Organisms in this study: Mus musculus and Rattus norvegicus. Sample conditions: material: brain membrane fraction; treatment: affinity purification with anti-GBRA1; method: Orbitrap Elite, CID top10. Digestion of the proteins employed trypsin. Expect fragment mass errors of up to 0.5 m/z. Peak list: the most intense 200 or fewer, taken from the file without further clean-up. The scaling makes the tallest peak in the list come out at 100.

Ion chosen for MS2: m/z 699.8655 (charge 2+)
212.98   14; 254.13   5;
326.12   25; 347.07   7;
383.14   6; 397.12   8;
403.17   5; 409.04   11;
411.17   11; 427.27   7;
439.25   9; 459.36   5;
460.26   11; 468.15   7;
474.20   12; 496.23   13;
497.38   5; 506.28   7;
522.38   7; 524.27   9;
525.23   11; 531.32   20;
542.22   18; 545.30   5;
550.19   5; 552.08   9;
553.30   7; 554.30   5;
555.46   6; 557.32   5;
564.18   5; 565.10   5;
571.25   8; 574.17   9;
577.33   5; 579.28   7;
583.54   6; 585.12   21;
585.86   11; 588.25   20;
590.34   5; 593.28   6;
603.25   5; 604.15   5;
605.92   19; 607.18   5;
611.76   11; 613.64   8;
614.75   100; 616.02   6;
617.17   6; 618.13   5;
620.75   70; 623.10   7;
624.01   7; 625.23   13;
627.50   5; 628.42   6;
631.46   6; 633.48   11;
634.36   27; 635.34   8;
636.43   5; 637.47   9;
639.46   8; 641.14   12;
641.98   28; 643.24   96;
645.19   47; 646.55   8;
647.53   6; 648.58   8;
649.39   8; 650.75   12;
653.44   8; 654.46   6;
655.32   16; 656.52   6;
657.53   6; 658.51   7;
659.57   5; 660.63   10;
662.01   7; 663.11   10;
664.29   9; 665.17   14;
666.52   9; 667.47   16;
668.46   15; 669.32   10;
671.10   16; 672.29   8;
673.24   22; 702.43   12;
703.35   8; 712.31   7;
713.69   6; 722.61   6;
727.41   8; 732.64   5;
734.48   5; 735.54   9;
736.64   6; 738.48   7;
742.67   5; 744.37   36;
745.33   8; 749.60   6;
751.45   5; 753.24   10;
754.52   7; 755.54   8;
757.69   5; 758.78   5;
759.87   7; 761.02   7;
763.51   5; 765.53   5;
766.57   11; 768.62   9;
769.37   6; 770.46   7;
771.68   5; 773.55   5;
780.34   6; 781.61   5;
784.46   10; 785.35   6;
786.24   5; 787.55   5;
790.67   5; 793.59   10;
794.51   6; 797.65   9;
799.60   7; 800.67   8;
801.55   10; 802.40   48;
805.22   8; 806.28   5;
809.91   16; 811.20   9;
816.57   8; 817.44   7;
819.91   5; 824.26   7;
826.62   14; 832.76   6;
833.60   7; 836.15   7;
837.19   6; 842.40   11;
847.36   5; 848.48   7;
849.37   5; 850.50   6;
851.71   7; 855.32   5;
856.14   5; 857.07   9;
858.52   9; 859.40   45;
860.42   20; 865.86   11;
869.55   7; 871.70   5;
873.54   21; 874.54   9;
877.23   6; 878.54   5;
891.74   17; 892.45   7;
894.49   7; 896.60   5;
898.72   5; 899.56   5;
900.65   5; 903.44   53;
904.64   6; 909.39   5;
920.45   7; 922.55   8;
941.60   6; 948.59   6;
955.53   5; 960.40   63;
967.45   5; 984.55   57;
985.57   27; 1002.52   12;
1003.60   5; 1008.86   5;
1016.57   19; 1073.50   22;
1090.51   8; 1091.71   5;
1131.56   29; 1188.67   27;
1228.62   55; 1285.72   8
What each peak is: 643.24 y11++, 960.40 y8+, 645.19 y5+, 859.40 y7+, 744.37 y6+, 1188.67 y10+, 326.12 b3+, 1073.50 y9+, 531.32 y4+, 860.42 y7+ M+1, 655.32 b6+, 842.40 y7-NH3+, 460.26 y3+, 411.17 a4+, 439.25 b4+, 745.33 y6+ M+1, 347.07 y2+
Assignment: IPDLTDVNAID(+57.02)R 0.75
Observed mass: 1397.716 Da